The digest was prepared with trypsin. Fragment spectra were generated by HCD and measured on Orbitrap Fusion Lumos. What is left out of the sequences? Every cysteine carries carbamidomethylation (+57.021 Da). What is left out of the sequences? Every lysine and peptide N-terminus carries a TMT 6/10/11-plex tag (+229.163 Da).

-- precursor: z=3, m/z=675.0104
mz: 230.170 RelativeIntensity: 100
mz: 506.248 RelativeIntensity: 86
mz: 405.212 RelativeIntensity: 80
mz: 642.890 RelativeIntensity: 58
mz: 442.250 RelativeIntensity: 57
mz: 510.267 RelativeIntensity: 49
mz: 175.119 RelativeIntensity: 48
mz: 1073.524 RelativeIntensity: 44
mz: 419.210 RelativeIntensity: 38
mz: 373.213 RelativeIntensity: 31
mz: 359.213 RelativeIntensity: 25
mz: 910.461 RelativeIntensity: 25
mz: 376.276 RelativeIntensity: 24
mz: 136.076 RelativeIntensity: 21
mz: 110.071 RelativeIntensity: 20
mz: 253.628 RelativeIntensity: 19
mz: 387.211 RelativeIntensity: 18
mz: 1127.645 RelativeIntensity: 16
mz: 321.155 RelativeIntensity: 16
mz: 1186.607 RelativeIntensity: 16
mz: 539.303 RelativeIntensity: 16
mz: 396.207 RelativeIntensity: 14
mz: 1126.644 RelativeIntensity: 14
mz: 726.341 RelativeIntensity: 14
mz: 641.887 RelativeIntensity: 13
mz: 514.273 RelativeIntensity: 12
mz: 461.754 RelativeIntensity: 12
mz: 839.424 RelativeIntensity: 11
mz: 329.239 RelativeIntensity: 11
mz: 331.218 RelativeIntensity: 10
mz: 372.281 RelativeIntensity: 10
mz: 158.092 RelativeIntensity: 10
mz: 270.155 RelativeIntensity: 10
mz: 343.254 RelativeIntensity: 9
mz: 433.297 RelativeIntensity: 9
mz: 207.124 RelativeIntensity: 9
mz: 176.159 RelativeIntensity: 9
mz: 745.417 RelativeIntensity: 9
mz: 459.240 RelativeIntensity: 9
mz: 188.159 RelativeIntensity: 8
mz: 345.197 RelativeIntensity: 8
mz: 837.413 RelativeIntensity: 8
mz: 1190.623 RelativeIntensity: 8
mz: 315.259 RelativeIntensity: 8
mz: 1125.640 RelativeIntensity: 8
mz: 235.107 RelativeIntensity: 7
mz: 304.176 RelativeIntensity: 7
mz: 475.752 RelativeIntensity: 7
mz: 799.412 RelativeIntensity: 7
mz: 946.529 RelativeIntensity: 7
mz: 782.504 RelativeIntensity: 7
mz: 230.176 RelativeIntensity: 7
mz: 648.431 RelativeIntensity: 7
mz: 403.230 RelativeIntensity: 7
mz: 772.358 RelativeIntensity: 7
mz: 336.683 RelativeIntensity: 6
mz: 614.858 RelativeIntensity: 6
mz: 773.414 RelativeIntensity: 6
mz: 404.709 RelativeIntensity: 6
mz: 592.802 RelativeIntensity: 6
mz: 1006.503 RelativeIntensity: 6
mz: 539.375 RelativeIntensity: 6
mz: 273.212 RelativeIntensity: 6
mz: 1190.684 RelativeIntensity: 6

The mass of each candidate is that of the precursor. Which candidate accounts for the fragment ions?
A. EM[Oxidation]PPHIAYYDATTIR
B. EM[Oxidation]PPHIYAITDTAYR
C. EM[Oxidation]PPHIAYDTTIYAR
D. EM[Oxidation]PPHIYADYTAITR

Option: B; peptide: EM[Oxidation]PPHIYAITDTAYR. b and y ions matched: 10 for A, 13 for B, 10 for C and 11 for D.

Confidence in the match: 0.99
Peak annotations: tag ion (230.170); b2 (506.248); b2-64 (442.250); y4 (510.267); y1 (175.119); y9 (1073.524); b5^2+ (419.210); b1 (359.213); y8 (910.461); immonium Y (136.076); immonium H (110.071); y2-17 (321.155); y10 (1186.607); b3-64 (539.303); y6 (726.341); y7 (839.424); a1 (331.218); y1-17 (158.092); b5 (837.413); b6^2+ (475.752); b5-64 (773.414); b8^2+ (592.802)